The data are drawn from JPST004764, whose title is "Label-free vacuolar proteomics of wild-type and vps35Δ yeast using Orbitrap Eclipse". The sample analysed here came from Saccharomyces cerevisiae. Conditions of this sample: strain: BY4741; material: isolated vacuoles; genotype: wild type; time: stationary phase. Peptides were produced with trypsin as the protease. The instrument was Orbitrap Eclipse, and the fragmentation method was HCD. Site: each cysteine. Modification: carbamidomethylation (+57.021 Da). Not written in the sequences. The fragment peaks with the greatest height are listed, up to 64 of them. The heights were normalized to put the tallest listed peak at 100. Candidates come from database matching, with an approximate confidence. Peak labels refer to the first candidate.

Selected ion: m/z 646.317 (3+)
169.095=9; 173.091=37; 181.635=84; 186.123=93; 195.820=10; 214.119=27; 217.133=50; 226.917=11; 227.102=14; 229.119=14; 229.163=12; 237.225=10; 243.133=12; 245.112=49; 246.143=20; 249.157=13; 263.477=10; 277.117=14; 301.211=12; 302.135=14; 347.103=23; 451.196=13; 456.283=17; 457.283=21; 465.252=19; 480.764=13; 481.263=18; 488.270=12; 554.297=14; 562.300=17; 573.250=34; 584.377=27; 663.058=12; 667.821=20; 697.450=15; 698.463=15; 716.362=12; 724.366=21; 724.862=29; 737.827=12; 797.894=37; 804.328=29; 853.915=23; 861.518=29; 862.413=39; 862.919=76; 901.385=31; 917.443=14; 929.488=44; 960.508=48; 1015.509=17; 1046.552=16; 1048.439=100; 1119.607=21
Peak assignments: 465.252 y4, 562.300 y5 +P, 488.270 y9 2+, 667.821 y12 2+ +EDD, 724.366 y13 2+ +I, 797.894 y14 2+ +F, 862.413 y15 2+ +E, 214.119 b2 +NV, 853.915 y15-NH3 2+, 186.123 a2, 724.862 y13 2+ 13C, 862.919 y15 2+ 13C
Call: NVEFIEDDGTRVPFGNK (prob. 0.90)
Modifications: none
Matched intensity: 29%
Backbone bonds with an ion: 7 of 16
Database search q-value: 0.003
Precursor neutral mass: 1935.929 Da
Specificity: one end was not made by the enzyme
Residues the ladder does not order: N1-V2, E6-D8, G9-V12, F14-K17